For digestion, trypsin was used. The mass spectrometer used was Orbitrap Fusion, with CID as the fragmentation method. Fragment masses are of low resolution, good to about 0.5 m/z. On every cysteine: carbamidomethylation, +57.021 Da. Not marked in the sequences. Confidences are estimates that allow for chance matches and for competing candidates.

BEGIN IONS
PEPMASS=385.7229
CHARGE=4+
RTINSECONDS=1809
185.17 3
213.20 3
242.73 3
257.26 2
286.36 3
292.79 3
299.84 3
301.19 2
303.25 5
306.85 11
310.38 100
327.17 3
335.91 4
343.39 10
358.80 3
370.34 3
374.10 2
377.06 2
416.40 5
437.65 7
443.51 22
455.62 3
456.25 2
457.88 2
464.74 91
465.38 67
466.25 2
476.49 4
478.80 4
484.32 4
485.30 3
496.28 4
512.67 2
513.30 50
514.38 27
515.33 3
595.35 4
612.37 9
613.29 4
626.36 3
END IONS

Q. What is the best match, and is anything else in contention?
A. IVNGEVPDGLKDKR (firm, 99%)

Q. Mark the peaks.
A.
185.17: a2
213.20: b2
303.25: y2
306.85: b6²⁺
310.38: y8³⁺
327.17: b3
343.39: y9³⁺
416.40: y7²⁺
443.51: y12³⁺
464.74: y8²⁺
513.30: b5
612.37: b6
613.29: b6+i

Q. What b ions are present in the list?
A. b2, b3, b5 and b6.

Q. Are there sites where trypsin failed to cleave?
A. 2 left uncut: after K11 and K13.

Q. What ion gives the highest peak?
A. What appears at m/z 310.38 is y8³⁺, namely the last 8 residues (PDGLKDKR), charge 3+.